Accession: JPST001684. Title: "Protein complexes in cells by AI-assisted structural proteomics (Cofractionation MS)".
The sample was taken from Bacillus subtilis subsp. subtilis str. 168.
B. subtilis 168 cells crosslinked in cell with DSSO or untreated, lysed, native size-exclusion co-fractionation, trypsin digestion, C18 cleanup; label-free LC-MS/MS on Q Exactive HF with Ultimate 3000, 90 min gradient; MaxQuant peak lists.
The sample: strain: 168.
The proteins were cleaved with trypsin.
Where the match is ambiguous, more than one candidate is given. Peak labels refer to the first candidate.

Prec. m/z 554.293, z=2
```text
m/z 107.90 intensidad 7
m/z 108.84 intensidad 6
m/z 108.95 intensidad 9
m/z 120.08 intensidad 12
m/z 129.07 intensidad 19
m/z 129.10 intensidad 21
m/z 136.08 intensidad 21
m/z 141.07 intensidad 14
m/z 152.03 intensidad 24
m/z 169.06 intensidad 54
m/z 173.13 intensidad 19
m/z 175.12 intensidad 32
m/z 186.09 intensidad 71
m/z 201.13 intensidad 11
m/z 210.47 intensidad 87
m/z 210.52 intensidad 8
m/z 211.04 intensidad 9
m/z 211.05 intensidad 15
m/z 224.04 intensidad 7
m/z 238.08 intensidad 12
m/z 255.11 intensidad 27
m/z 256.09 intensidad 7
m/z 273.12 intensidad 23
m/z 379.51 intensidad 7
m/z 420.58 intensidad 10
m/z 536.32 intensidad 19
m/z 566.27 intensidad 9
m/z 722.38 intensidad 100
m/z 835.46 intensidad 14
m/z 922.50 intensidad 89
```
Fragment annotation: imm(F) 120.08, b2-NH3+ 169.06, SL-CO internal 173.13, y1+ 175.12, b2+ 186.09, SL internal 201.13, b3-H2O+ 255.11, b3-NH3+ 256.09, b3+ 273.12, y4+ 536.32, y6+ 722.38, y7+ 835.46, y8+ 922.50
Best candidate: GQSLGETLFR [99%]
Modified residues: none
Intensity explained: 63%
Cleavages seen: 5 of 9
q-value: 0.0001
Protein match: Putative [ribosomal protein bS18]-alanine N-acetyltransferase (rimI, O05517)
Protein positions: 82-91